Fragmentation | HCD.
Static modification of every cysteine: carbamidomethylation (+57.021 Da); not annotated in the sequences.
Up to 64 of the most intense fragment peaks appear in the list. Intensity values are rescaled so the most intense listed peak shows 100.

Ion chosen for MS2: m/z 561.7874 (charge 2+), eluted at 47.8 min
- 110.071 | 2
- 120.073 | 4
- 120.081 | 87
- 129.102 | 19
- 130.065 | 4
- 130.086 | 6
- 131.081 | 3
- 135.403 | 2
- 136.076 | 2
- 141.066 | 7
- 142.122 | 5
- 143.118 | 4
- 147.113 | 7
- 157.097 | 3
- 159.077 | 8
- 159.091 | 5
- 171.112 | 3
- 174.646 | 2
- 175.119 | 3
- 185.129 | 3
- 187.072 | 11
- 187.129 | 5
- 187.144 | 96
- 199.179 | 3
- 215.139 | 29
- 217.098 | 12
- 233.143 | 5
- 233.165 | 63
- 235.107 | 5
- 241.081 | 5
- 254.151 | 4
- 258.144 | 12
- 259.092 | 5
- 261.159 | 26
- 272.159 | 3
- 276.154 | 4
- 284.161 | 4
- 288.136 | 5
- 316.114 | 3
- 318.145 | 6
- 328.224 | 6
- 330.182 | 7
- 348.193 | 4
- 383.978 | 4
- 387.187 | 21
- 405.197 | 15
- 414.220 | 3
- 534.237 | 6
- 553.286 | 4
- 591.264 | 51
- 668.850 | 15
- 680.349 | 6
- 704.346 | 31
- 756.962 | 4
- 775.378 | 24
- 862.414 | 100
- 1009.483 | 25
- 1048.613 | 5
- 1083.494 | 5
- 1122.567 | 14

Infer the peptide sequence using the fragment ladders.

The precursor has m/z 561.7874 and charge 2+, which gives a neutral mass of 1121.560 Da.

The y ladder begins at 19.018 (water plus a proton) and is read from the C-terminus:
y1 147.113: +128.095 = K
y2 276.154: +129.041 = E
y3 405.197: +129.043 = E
y4 534.237: +129.040 = E
y5 591.264: +57.027 = G
y6 704.346: +113.082 = L/I
y7 775.378: +71.032 = A
y8 862.414: +87.036 = S
y9 1009.483: +147.069 = F
From the end of the y ladder to the whole peptide (MH+): 113.08 = L/I

b ions, from the N-terminus, starting at a proton (1.007):
b2 261.159: +260.152 = a gap that could be F + L/I
b3 348.193: +87.034 = S

The matched peptide is LFSALGEEEK, calculated mass 1121.560 Da. These steps cannot tell L from I.

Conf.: 99%
Matched peaks:
| m/z | ion |
|---|---|
| 147.113 | y1 |
| 276.154 | y2 |
| 405.197 | y3 |
| 534.237 | y4 |
| 591.264 | y5 |
| 704.346 | y6 |
| 775.378 | y7 |
| 862.414 | y8 |
| 1009.483 | y9 |
| 261.159 | b2 |
| 348.193 | b3 |
| 129.102 | y1-H2O |
| 130.086 | y1-NH3 |
| 258.144 | y2-H2O |
| 387.187 | y3-H2O |
| 330.182 | b3-H2O |
| 233.165 | a2 |
| 1122.567 | parent |
| 131.081 | internal SA-CO |
| 141.066 | internal SA-H2O |
| 143.118 | internal LG-CO |
| 159.077 | internal SA |
| 171.112 | internal LG |
| 185.129 | internal AL |
| 187.072 | internal GE |
| 217.098 | internal FS-H2O |
| 235.107 | internal FS |
| 241.081 | internal EE-H2O |
| 254.151 | internal SAL-H2O |
| 259.092 | internal EE |
| 272.159 | internal SAL |
| 316.114 | internal GEE |
| 120.081 | immonium F |